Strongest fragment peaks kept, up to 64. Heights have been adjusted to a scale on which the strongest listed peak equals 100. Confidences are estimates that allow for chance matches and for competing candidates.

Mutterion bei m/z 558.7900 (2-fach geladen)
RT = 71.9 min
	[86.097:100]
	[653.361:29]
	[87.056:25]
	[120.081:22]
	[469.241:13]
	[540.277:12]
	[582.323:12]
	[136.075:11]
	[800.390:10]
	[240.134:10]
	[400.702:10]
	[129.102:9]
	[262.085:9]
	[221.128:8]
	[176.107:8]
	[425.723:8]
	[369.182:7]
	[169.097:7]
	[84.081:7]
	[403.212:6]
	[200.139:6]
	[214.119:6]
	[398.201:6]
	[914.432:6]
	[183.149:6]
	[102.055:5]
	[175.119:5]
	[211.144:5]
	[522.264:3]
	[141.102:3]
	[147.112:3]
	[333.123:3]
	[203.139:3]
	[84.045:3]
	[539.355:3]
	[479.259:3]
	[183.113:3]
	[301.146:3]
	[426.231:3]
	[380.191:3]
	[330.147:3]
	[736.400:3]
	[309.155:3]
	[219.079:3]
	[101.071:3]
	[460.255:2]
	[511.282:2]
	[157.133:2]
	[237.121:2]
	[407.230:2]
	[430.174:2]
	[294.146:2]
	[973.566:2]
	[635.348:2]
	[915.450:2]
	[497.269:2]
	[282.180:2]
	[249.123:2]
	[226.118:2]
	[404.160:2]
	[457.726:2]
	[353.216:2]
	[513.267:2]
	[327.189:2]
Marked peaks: immonium L/I at 86.10, b8 at 653.36, immonium N at 87.06, int(PAASAA) at 469.24, b7 at 582.32, b9 at 800.39, int(PAA) at 240.13, int(AAA) at 214.12, int(PAASA) at 398.20, b10 at 914.43, a2 at 183.15, b2 at 211.14, int(AM(+15.99)N) at 333.12, y2 at 203.14, b6 at 511.28, b8-H2O at 635.35, b3 at 282.18, int(AAM(+15.99)N) at 404.16, b4 at 353.22
Proposed peptide: IPAASAAAM(+15.99)NLA 99%
Modified residues: oxidation on M9
Elemental formula: C47H81N13O16S
Matched intensity: 53%
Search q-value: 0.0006
Species: Homo sapiens
Order not fixed by the main ion series: I1-P2, S5-A6, L11-A12

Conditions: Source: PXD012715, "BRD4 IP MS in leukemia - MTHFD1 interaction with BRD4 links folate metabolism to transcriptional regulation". The sample is from Homo sapiens. Experimental condition: material: nuclear extract of leukemia cells; extract: BRD4 immunopurification, on-bead digest. Protein digestion was performed with trypsin. The peptide ions were fragmented by HCD; the mass spectrometer was Q Exactive.